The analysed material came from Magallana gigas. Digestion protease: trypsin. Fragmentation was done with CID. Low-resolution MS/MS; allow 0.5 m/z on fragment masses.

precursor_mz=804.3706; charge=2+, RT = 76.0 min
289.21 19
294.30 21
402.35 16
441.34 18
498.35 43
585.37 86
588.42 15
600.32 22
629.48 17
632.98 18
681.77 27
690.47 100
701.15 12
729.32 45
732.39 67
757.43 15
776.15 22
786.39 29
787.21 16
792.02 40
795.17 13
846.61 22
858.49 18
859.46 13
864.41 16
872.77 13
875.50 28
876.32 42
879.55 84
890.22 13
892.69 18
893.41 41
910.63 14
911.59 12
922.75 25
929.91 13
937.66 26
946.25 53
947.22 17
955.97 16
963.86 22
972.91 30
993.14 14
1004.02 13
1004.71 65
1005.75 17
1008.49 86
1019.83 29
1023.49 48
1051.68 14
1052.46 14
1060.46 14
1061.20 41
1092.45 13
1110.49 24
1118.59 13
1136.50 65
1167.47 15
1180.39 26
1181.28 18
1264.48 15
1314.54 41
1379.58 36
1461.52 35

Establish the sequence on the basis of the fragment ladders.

Precursor m/z = 804.3706, charge = 2+, neutral mass = 1606.727 Da.

y series | from C-terminus | start H2O + H+ (19.018):
y2 294.30: +275.28 = a gap, perhaps F + K/Q, or K/Q + M(+15.99)
y3 441.34: +147.04 = F
y4 498.35: +57.01 = G
y5 585.37: +87.02 = S
y6 732.39: +147.02 = F
y7 879.55: +147.16 = F
y8 1008.49: +128.94 = E
y9 1136.50: +128.01 = K/Q
y10 1264.48: +127.98 = K/Q
y11 1379.58: +115.10 = D
Last y -> MH+ (whole peptide): 228.15 = a gap, perhaps D + L/I, or E + V, or M + P, or N + N

We read the b series from the N-terminus, starting from a proton (1.007):
b ion 600.32: +599.31 = a gap, left open
b ion 729.32: +129.00 = E
b ion 876.32: +147.00 = F
b ion 1023.49: +147.17 = F
b ion 1110.49: +87.00 = S
b ion 1167.47: +56.98 = G
b ion 1314.54: +147.07 = F
b ion 1461.52: +146.98 = F
(MH+ - H2O) less the final b ion: 128.20 = K/Q

Putting the steps together: <228.15>D(K/Q)(K/Q)EFFSGFF(K/Q). This is not a full sequence.

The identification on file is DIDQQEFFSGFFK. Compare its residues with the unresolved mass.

228.15 Da is DI, whose residues add up to 228.111.
Peptide mass: 1606.730 Da (calculated).

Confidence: very strong
Explained peaks: 294.30 -> y2, 441.34 -> y3, 498.35 -> y4, 585.37 -> y5, 732.39 -> y6, 879.55 -> y7, 1008.49 -> y8, 1136.50 -> y9, 1264.48 -> y10, 632.98 -> y10^2+, 1379.58 -> y11, 690.47 -> y11^2+, 600.32 -> b5, 729.32 -> b6, 876.32 -> b7, 1023.49 -> b8, 1110.49 -> b9, 1167.47 -> b10, 1314.54 -> b11, 1461.52 -> b12, 1118.59 -> y9-H2O, 858.49 -> b7-H2O, 1092.45 -> b9-H2O